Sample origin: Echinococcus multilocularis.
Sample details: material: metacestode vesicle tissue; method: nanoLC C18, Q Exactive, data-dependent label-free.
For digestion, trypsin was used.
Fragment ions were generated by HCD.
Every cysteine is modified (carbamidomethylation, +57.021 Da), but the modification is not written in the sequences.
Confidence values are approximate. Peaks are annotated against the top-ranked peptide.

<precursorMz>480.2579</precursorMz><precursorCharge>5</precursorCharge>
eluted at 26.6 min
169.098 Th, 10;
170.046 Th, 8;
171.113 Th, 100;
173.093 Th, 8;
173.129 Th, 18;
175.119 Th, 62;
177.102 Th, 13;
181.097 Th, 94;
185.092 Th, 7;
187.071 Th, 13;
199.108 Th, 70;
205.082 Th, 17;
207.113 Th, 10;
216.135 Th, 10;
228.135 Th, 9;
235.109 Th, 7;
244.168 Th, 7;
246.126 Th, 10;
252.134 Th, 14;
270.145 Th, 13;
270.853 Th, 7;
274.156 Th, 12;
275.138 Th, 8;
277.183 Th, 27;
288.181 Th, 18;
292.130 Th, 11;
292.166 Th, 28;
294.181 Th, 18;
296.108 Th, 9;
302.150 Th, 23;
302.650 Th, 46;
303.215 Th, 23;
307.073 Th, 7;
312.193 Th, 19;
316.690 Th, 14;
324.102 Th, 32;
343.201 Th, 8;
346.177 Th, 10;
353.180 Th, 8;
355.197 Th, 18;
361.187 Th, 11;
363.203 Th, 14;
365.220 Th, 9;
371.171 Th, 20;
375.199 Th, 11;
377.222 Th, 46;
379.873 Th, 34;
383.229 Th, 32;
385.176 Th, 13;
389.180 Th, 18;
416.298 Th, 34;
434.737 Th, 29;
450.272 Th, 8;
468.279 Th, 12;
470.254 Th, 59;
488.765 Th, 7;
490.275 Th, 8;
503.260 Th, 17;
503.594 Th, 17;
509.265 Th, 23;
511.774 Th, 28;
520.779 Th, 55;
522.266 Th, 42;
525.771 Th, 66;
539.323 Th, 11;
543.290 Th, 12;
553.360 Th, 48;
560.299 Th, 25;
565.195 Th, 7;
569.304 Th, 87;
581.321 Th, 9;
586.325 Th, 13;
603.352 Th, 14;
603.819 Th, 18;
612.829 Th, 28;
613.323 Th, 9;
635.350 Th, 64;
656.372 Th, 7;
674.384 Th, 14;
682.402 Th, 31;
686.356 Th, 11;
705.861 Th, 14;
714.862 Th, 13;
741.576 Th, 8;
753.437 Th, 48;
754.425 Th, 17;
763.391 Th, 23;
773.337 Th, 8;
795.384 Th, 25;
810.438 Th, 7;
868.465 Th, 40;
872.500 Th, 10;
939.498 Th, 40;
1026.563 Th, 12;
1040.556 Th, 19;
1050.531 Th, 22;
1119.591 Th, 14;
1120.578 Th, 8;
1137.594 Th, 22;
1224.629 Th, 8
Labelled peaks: 175.119 = y1 +R; 303.215 = y2 +K; 416.298 = y3 +L; 553.360 = y4 +H; 277.183 = y4^2; 682.402 = y5 +E; 228.135 = y5^3; 753.437 = y6 +A; 377.222 = y6^2; 868.465 = y7 +D; 434.737 = y7^2; 939.498 = y8 +A; 470.254 = y8^2; 1040.556 = y9 +T; 520.779 = y9^2; 1137.594 = y10 +P; 569.304 = y10^2; 379.873 = y10^3; 1224.629 = y11 +S; 686.356 = y12^2 +F; 714.862 = y13^2 +G; 763.391 = y14^2 +P; 509.265 = y14^3; 292.166 = b2 +YK; 603.352 = b5 +PTI; 674.384 = b6 +A; 1026.563 = b10; 511.774 = y9-H2O^2; 1119.591 = y10-H2O; 1120.578 = y10-NH3; 560.299 = y10-H2O^2; 603.819 = y11-H2O^2; 705.861 = y13-H2O^2; 274.156 = b2-H2O; 275.138 = b2-NH3; 586.325 = b5-NH3; 656.372 = b6-H2O; 169.098 = internal AP; 171.113 = internal PT-CO; 173.093 = internal TA; 181.097 = internal PT-H2O; 185.092 = internal SP; 187.071 = internal AD; 199.108 = internal PT; 207.113 = internal FS-CO; 235.109 = internal FS; 252.134 = internal APT-H2O; 270.145 = internal APT; 292.130 = internal GFS; 294.181 = internal PTI-H2O; 302.150 = internal PGF; 312.193 = internal PTI; 353.180 = internal PTPG; 383.229 = internal PTIA; 389.180 = internal PGFS
Best candidate: YKPTIAPTPGFSPTADAEHLKR
Confidence: 99%
Modifications: none | Elemental formula: C109H169N29O32 | Monoisotopic mass: 2396.2488 Da | Matched intensity: 67% | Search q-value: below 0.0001 | From protein: Annexin (EmuJ_000925300, A0A068YE52) | Organism: Echinococcus multilocularis | Measured neutral mass: 2396.253 Da | Order not fixed by the main ion series: Y1-K2, P3-I5, P7-T8